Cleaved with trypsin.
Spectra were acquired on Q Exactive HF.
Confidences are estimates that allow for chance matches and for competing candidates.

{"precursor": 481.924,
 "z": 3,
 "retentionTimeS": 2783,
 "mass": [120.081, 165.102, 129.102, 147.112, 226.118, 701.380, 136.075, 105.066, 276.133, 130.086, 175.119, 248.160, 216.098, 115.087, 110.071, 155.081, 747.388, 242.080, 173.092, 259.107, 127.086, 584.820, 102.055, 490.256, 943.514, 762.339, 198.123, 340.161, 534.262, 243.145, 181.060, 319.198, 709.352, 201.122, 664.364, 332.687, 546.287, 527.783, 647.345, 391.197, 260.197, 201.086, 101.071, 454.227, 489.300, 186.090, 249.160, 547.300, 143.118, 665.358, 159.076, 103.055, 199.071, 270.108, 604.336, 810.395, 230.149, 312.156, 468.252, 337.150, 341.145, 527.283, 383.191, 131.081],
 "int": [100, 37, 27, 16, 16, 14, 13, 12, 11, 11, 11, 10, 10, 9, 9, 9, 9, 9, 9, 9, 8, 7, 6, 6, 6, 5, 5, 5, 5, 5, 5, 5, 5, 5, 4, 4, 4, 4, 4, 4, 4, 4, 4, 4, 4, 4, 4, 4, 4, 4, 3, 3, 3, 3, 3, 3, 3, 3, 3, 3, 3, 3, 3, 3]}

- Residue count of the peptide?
  Residue count: 13.

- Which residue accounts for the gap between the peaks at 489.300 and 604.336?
  The separation is 115.036, consistent with aspartate (D) at residue mass 115.027.

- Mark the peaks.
  147.112 y1 +K; 248.160 y2 +T; 319.198 y3 +A; 489.300 y5 +VA; 604.336 y6 +D; 701.380 y7 +P; 943.514 y9 +NK; 584.820 y11^2 +PQ; 276.133 b2 +FQ; 129.102 y1-18; 130.086 y1-17; 230.149 y2-18; 527.283 y10-18^2; 527.783 y10-17^2; 259.107 b2-17; 312.156 int PDV; 340.161 int PQN; 383.191 int PDVA; 454.227 int PDVAA; 468.252 int PQNK; 101.071 Imm-Q; 120.081 Imm-F

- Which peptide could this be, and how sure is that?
  1. FQPQNKPDVAATK, very strong, 99%

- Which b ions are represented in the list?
  b2.

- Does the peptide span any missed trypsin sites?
  The peptide contains none.

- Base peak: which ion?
  You are looking at Imm-F at m/z 120.081, which corresponds to the immonium ion of phenylalanine.